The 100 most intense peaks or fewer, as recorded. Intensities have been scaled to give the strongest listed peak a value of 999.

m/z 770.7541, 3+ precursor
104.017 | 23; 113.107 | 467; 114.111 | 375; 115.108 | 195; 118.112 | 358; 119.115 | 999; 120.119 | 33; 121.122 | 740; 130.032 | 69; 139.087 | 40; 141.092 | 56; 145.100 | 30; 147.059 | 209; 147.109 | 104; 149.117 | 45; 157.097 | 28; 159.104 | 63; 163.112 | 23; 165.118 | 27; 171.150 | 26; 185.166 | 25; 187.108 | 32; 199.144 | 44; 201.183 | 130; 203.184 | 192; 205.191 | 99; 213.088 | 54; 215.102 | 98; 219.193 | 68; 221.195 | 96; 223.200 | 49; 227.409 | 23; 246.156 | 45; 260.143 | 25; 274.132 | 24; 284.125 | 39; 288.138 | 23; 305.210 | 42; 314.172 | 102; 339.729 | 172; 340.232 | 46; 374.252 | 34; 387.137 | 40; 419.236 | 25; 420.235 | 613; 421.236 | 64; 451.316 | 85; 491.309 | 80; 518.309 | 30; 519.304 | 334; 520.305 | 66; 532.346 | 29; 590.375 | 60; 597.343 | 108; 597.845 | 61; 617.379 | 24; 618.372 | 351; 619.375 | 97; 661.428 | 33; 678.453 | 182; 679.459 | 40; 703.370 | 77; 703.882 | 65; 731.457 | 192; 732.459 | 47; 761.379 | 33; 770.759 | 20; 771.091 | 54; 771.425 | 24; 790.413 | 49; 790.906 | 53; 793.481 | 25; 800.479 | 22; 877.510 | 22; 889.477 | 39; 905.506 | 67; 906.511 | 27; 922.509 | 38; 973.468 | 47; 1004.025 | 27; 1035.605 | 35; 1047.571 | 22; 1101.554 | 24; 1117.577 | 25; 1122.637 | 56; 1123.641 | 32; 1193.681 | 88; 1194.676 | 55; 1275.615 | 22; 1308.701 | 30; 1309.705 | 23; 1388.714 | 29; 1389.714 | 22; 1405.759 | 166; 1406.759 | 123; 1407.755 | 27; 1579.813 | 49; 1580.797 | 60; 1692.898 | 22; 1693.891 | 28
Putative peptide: [iTRAQ8plex]-DVVIC[Propionamide]PDASLEDARK[iTRAQ8plex] (90%)
Mods: an iTRAQ 8-plex tag on the N-terminus, propionamide on C5 and an iTRAQ 8-plex tag on K15
Chemical formula: C85[13C]14H168N26[15N]2O32S
Calculated mass: 2309.2511 Da
Precursor error: -4.6 ppm
Explained intensity: 76%
Precursor neutral mass: 2309.240 Da
Annotated peaks:
* 119.115 = reporter ion
* 121.122 = reporter ion
* 420.235 = b1
* 113.107 = reporter ion
* 114.111 = reporter ion
* 118.112 = reporter ion
* 618.372 = b3
* 519.304 = b2
* 115.108 = reporter ion
* 731.457 = b4
* 678.453 = y3
* 339.729 = y3++
* 1405.759 = y10
* 1406.759 = y10 13C
* 597.343 = y8++
* 619.375 = b3 13C
* 1193.681 = y8
* 451.316 = y1
* 491.309 = a2
* 703.370 = y10++
* 905.506 = b5
* 520.305 = b2 13C
* 421.236 = b1 13C
* 597.845 = y8++ 13C
* 590.375 = a3
* 1122.637 = y7
* 1194.676 = y8 13C
* 213.088 = int(PD)
* 771.091 = p+++ 13C
* 790.413 = y11++
* 1579.813 = y11
* 732.459 = b4 13C
* 340.232 = y3++ 13C
* 199.144 = int(VV)
* 305.210 = tag ion
* 679.459 = y3 13C
* 284.125 = int(PDA)
* 922.509 = y5
* 1035.605 = y6
* 661.428 = y3-NH3
* 120.119 = reporter ion
* 1123.641 = y7 13C
* 518.309 = y6++
* 1308.701 = y9
* 1388.714 = b10
* 1693.891 = y12 13C
* 906.511 = b5 13C
* 1407.755 = y10 13C2
* 171.150 = int(VV-CO)
* 260.143 = int(IC[Propionamide]-CO)
* 1117.577 = b7
* 793.481 = y4
* 771.425 = p+++ 13C2
* 1309.705 = y9 13C
* 288.138 = int(IC[Propionamide])
* 1389.714 = b10 13C
* 1692.898 = y12
* 877.510 = a5
* 770.759 = p+++

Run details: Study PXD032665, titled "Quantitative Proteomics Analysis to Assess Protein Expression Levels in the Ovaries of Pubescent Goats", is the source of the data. Organism: Capra hircus. Sample details: strain: Anhui white goat; material: ovary; itraq mix: prepubertal and pubertal ovaries. The peptides result from digestion with trypsin. MS instrument: Q Exactive HF.